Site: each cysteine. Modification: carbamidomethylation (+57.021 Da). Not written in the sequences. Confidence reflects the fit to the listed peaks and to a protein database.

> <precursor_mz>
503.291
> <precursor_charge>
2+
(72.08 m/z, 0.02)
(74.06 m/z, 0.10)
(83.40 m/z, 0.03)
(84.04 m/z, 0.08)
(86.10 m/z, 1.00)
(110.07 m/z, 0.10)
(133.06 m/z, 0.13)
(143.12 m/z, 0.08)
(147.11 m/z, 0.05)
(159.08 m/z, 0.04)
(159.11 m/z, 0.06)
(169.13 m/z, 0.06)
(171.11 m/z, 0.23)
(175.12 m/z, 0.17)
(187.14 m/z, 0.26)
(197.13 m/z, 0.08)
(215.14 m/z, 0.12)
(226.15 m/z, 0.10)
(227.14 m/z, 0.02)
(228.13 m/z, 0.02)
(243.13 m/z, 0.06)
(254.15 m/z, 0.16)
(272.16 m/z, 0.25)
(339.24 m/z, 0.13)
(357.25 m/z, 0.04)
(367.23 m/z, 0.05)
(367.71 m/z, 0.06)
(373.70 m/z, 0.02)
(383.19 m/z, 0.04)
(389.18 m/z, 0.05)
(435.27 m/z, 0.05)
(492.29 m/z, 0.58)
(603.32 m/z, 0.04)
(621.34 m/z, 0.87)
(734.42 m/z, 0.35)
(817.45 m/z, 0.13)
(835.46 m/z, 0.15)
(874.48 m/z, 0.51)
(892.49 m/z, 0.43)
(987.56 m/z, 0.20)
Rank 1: LGTLEGFIR - 0.99
Mods: none | Matched intensity: 84% | Measured neutral mass: 1004.567 Da | Order not fixed by the main ion series: F7-I8
Peak assignments: T immonium = 74.06 | E-H2O immonium = 84.04 | L/I immonium = 86.10 | a2 = 143.12 | internal GT = 159.08 | b2 = 171.11 | y1 = 175.12 | internal TL-CO = 187.14 | internal TL-H2O = 197.13 | internal TL = 215.14 | internal LE = 243.13 | b3-H2O = 254.15 | b3 = 272.16 | b4-H2O = 367.23 | y6++ = 367.71 | y3 = 435.27 | y4 = 492.29 | y5-H2O = 603.32 | y5 = 621.34 | y6 = 734.42 | y7-H2O = 817.45 | y7 = 835.46 | y8-H2O = 874.48 | y8 = 892.49

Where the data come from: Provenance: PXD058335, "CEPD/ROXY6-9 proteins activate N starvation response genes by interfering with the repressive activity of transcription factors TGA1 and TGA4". The sample is from Arabidopsis thaliana. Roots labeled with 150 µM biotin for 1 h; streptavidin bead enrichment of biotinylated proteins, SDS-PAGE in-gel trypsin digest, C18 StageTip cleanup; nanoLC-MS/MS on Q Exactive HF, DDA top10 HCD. Recorded for this sample: strain: Col-0; material: root; treatment: biotin 150 µM, 1 h; extract: streptavidin pull-down of biotinylated proteins. Digest: trypsin. Instrument | Q Exactive HF. Fragments with a clear isotope pattern were recalculated as singly charged ions.